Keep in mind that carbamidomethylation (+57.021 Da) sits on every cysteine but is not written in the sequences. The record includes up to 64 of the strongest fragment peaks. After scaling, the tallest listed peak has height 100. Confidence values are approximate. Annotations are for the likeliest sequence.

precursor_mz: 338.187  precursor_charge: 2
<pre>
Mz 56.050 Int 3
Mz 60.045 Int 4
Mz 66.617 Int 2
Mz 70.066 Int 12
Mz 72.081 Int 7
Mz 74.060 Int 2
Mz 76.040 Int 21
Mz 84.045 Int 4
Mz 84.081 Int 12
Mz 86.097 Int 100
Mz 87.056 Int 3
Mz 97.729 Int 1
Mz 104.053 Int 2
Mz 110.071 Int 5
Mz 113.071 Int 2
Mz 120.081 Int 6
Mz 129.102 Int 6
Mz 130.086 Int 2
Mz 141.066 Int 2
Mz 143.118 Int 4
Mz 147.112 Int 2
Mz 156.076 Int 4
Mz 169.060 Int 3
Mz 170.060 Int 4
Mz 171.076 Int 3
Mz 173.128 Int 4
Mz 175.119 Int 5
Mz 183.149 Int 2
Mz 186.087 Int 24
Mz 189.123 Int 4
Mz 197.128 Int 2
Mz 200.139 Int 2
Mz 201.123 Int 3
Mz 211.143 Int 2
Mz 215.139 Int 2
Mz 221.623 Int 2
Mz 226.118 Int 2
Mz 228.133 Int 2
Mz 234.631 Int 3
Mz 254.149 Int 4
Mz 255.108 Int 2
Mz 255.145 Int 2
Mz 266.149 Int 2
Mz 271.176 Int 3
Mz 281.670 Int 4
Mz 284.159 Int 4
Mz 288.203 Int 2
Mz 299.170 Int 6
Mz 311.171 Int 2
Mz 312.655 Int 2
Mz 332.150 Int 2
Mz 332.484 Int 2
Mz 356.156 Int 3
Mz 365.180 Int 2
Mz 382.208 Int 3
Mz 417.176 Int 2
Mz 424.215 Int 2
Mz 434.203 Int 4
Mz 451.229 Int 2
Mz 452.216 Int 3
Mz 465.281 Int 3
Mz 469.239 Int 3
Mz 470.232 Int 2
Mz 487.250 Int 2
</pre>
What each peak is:
* 76.040 = y1+
* 189.123 = y2+
* 186.087 = b2+
* 299.170 = b3+
* 487.250 = b5+
* 169.060 = b2-NH3+
* 382.208 = b4-H2O+
* 469.239 = b5-H2O+
* 271.176 = a3+
* 173.128 = int SL-CO
* 197.128 = int IT-H2O
* 200.139 = int NI-CO
* 201.123 = int SL
* 215.139 = int IT
* 228.133 = int NI
* 60.045 = imm S
* 74.060 = imm T
* 86.097 = imm L/I
* 87.056 = imm N
Leading candidate: ANITSLG
Reliability: high, 90%
Modified residues: none
Molecular formula: C28H50N8O11
Theoretical neutral mass: 674.3599 Da
Matched intensity: 57%
Protein match: Dihydropyrimidinase-related protein 2 (Dpysl2, O08553)
Residues: 566-572
Species: Mus musculus
Neutral mass: 674.359 Da
Order not shown by the fragments: A1-N2, T4-S5

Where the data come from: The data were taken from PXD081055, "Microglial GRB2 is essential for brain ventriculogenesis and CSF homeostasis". Organism(s): Mus musculus. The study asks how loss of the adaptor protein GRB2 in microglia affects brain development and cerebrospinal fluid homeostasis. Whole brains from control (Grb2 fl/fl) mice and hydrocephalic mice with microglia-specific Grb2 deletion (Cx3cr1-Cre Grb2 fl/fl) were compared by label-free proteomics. The proteins underwent trypsin digestion. Fragmentation was carried out by HCD, with Q Exactive Plus as the instrument.